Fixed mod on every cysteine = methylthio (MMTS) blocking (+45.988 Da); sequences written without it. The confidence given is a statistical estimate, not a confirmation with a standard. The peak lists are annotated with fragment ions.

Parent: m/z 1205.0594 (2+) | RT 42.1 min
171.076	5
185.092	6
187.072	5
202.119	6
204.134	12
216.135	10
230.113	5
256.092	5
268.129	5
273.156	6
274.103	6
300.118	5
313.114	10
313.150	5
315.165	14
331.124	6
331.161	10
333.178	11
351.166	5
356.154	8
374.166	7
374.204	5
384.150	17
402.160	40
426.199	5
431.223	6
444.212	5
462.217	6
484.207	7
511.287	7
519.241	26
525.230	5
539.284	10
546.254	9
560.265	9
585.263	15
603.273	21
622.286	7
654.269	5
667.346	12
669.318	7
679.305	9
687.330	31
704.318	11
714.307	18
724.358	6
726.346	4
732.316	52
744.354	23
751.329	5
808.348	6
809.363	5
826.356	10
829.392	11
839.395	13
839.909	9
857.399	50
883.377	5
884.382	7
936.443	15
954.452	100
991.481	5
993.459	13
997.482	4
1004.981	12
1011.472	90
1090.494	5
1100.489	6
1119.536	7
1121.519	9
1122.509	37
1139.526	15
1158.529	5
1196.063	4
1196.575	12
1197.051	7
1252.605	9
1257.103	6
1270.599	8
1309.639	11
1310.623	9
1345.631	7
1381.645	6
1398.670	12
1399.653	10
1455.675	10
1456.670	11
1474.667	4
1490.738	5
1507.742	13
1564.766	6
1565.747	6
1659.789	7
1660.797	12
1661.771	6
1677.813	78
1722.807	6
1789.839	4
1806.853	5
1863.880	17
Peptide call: unassigned
Observed mass: 2408.104 Da

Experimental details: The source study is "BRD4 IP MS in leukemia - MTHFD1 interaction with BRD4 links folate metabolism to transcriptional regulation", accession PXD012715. The biological source of the sample is Homo sapiens. Conditions of this sample: material: nuclear extract of leukemia cells; treatment: IgG control pull-down; extract: BRD4 immunopurification, on-bead digest. Digestion was done with trypsin. Mass spectrometer Q Exactive, fragmentation HCD.